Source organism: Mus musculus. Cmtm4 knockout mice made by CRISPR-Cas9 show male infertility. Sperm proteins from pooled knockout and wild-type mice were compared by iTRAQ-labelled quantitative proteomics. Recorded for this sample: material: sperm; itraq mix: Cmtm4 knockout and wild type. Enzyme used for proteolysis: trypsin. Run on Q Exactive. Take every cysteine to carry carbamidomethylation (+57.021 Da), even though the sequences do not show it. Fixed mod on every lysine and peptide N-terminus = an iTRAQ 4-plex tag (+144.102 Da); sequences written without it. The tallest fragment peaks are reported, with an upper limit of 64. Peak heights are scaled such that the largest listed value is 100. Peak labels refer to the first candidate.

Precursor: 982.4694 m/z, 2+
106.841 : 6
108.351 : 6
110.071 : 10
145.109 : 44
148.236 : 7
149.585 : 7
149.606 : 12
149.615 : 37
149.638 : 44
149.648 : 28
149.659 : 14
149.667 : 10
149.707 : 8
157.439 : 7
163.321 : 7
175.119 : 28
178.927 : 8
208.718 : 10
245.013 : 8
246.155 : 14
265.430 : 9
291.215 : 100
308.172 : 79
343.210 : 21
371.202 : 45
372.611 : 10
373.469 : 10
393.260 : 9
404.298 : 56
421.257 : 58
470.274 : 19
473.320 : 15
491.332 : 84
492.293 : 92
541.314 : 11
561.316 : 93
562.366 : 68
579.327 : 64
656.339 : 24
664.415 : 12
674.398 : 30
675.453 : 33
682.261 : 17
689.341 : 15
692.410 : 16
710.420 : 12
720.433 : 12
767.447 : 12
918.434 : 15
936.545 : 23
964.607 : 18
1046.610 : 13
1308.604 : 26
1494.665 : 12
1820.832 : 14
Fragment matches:
mz,ion
175.119,y1 +R
689.341,y6
1308.604,y12
1494.665,y14 +AD
371.202,b2 +PE
470.274,b3 +V
541.314,b4 +A
656.339,b5 +D
343.210,a2
145.109,tag ion
Interpretation: PEVADTCSLASPASVCR (confidence 0.90)
Mods: only the fixed ones
Precursor error: -0.9 ppm
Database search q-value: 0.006
Protein match: Leukotriene A-4 hydrolase (Lta4h, P24527)
Position in protein: 2-18
Measured neutral mass: 1962.924 Da